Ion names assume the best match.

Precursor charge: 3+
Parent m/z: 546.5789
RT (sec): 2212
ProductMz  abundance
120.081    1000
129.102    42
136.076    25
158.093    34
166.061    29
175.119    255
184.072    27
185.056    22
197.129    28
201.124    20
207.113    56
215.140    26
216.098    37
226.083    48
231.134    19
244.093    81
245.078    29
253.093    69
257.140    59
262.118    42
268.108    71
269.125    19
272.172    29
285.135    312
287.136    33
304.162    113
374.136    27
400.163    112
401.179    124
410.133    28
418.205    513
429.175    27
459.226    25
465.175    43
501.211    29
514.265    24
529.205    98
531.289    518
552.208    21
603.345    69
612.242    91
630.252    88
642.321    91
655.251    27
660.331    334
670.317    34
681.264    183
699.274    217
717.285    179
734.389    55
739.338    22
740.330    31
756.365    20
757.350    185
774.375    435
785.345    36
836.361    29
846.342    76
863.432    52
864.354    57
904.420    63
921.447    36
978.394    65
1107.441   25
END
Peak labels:
| m/z | ion |
|---|---|
| 175.119 | y1 |
| 304.162 | y2 |
| 418.205 | y3 |
| 531.289 | y4 |
| 660.331 | y5 |
| 774.375 | y6 |
| 921.447 | y7 |
| 285.135 | b2 |
| 400.163 | b3 |
| 529.205 | b4 |
| 630.252 | b5 |
| 717.285 | b6 |
| 864.354 | b7 |
| 978.394 | b8 |
| 1107.441 | b9 |
| 158.093 | y1-NH3 |
| 287.136 | y2-NH3 |
| 401.179 | y3-NH3 |
| 514.265 | y4-NH3 |
| 642.321 | y5-H2O |
| 756.365 | y6-H2O |
| 757.350 | y6-NH3 |
| 904.420 | y7-NH3 |
| 612.242 | b5-H2O |
| 699.274 | b6-H2O |
| 846.342 | b7-H2O |
| 257.140 | a2 |
| 501.211 | a4 |
| 836.361 | a7 |
| 216.098 | internal NE-CO |
| 226.083 | internal NE-H2O |
| 244.093 | internal NE |
| 245.078 | internal DE |
| 253.093 | internal HD |
| 262.118 | internal FN |
| 120.081 | immonium F |
What it could be:
* FHDETSFNELNER (prob. 99%)
Modifications: none; Molecular formula: C70H100N20O26; Precursor mass error: +1.9 ppm; Explained intensity: 83%; Cleavages seen: 11 of 12; From protein: serine--tRNA ligase (G4VIZ9); Protein positions: 505-517; Protein's organism: Schistosoma mansoni; Observed mass: 1636.715 Da

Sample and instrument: The sample analysed here came from Schistosoma mansoni. Conditions of this sample: material: esophageal fragment; time: adult, 45 days after mouse infection. The proteins underwent trypsin digestion.